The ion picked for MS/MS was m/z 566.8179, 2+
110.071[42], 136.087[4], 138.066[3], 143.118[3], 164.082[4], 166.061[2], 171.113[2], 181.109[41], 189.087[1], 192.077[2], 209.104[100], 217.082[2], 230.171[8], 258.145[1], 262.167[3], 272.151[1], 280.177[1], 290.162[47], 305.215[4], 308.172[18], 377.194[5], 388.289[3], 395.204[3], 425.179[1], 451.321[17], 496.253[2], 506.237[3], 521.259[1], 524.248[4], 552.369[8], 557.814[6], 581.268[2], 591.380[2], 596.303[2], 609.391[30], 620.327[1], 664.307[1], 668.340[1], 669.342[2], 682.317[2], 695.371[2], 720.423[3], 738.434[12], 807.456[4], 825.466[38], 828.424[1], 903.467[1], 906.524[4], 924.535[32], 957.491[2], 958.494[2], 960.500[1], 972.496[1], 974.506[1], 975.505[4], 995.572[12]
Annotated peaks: 451.321 = y1 | 552.369 = y2 | 609.391 = y3 | 738.434 = y4 | 825.466 = y5 | 924.535 = y6 | 995.572 = y7 | 209.104 = b2 | 308.172 = b3 | 395.204 = b4 | 524.248 = b5 | 581.268 = b6 | 682.317 = b7 | 591.380 = y3-H2O | 720.423 = y4-H2O | 807.456 = y5-H2O | 906.524 = y6-H2O | 290.162 = b3-H2O | 377.194 = b4-H2O | 506.237 = b5-H2O | 664.307 = b7-H2O | 181.109 = a2 | 280.177 = a3 | 496.253 = a5 | 557.814 = p-H2O²⁺ | 143.118 = int(AV-CO) | 171.113 = int(AV) | 189.087 = int(SE-CO) | 217.082 = int(SE) | 258.145 = int(AVS) | 110.071 = immonium H | 305.215 = whole tag
Best candidate: HAVSEGTK(tmtpro) (0.99)
Explained intensity: 90%; Measured neutral mass: 1131.621 Da; Order taken from the database: none

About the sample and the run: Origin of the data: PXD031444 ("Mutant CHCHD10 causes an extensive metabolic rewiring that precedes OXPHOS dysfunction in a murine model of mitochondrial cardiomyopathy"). Material from Mus musculus was analysed. Proteins were cut into peptides with trypsin. The spectra come from Orbitrap Fusion Lumos, and fragmentation was by HCD.